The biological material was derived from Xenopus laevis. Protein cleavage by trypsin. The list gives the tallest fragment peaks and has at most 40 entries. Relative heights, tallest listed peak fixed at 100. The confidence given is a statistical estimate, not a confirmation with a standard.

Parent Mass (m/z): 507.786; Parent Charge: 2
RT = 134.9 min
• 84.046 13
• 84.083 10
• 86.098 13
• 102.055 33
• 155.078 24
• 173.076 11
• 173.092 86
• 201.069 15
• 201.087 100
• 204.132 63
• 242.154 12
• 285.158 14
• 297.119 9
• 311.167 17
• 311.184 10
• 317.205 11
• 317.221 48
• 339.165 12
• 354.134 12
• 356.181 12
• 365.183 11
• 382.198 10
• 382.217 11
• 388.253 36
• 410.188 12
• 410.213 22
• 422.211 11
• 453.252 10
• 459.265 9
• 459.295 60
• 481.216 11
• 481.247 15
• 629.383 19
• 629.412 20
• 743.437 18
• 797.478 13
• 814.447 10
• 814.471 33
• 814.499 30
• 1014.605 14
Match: AEANGLAALGK (99%)
Formula: C43H75N13O15
Calculated mass: 1013.5506 Da
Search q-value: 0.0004
Neutral mass: 1013.557 Da
Annotated peaks: 201.087 = b2+, 173.092 = a2+, 204.132 = y2+, 459.295 = y5+, 317.221 = y3+, 388.253 = y4+, 102.055 = Imm-E, 814.471 = y9+, 629.412 = y7+, 743.437 = y8+, 285.158 = int(NGL), 86.098 = Imm-L/I, 84.046 = Imm-E-H2O, 242.154 = int(GLA), 84.083 = Imm-K-NH3